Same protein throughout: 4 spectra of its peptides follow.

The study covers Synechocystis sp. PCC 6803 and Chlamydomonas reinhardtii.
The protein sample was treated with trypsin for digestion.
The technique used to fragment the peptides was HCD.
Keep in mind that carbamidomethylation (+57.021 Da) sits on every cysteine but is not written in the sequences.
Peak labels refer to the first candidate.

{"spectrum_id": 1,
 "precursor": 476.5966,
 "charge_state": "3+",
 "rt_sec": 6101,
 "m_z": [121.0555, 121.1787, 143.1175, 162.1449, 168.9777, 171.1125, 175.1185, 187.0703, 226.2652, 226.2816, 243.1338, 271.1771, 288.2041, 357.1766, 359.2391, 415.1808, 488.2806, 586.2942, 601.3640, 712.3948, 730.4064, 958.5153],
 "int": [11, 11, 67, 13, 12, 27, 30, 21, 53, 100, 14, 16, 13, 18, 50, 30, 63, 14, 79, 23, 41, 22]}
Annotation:
143.12 a2
171.11 b2
175.12 y1
187.07 int. DA
243.13 int. LE
271.18 y2-NH3
288.20 y2
357.18 b4
359.24 y3
415.18 int. DALD
488.28 y4
601.36 y5
712.39 y6-H2O
730.41 y6
958.52 y8
Proposed sequence: AVDALDLELEALR
Confidence: firm
Other contenders: -

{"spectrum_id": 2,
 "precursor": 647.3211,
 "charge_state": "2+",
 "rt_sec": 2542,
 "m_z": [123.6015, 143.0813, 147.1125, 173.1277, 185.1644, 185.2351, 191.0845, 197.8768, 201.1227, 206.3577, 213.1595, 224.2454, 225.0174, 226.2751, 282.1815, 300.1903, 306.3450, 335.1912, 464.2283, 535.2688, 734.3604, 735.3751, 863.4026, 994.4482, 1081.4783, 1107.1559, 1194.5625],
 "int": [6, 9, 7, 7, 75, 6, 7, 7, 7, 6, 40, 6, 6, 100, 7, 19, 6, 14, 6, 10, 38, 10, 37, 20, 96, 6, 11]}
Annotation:
147.11 y1
173.13 int. LS-CO
185.16 a2
201.12 int. LS
213.16 b2
282.18 b3-H2O
300.19 b3
335.19 y3
464.23 y4
535.27 y5
734.36 y7
863.40 y8
994.45 y9
1081.48 y10
1194.56 y11
Proposed sequence: VLSMEAQAESTK
Confidence: firm
Other contenders: -

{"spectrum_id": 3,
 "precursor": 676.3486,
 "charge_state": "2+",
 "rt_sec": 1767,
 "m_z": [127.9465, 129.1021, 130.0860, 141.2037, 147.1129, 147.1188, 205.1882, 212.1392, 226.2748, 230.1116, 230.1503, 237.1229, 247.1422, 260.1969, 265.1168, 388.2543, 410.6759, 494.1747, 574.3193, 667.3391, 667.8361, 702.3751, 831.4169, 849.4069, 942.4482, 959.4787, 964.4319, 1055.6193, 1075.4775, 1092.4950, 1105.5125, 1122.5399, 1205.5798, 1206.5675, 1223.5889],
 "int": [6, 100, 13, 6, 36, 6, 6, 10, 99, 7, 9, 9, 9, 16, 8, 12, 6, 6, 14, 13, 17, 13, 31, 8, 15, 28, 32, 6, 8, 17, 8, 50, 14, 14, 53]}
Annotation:
129.10 y1-H2O
130.09 y1-NH3
147.11 y1
212.14 b2-H2O
230.15 b2
237.12 int. TY-CO
260.20 y2
265.12 int. TY
388.25 y3
574.32 y5
667.34 precursor-H2O²⁺
667.84 precursor-NH3²⁺
702.38 y6
831.42 y7
849.41 b7
942.45 y8-NH3
959.48 y8
964.43 b8
1075.48 b9-NH3
1092.50 b9
1105.51 y9-NH3
1122.54 y9
1205.58 b10
1206.57 y10-NH3
1223.59 y10
Proposed sequence: KTYQEQADQLK
Confidence: firm
Other contenders: -

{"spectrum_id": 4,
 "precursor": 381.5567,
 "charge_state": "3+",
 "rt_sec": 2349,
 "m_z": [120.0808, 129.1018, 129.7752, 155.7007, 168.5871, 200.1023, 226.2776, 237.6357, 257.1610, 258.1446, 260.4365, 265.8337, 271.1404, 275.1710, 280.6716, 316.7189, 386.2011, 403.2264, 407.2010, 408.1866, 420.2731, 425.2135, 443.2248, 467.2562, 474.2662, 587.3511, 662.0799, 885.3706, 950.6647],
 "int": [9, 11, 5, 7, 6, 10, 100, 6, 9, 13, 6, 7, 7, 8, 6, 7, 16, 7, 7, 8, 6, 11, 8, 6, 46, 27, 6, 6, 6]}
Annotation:
129.10 y1-H2O
200.10 b2
237.64 y4²⁺
257.16 y2-H2O
258.14 y2-NH3
271.14 b3
275.17 y2
386.20 y3-NH3
403.23 y3
425.21 b5-H2O
443.22 b5
474.27 y4
587.35 y5
Proposed sequence: QAAATILAQQK
Confidence: firm
Other contenders: -

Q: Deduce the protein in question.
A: Chloroplast vesicle-inducing protein in plastids 1 (CHLRE_13g583550v5, Q66YD0, Chlamydomonas reinhardtii).

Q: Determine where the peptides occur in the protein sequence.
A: QAAATILAQQK (82-92), KTYQEQADQLK (132-142), VLSMEAQAESTK (212-223), AVDALDLELEALR (270-282).

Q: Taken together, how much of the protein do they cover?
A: covered=47; length=288 residues; coverage=16%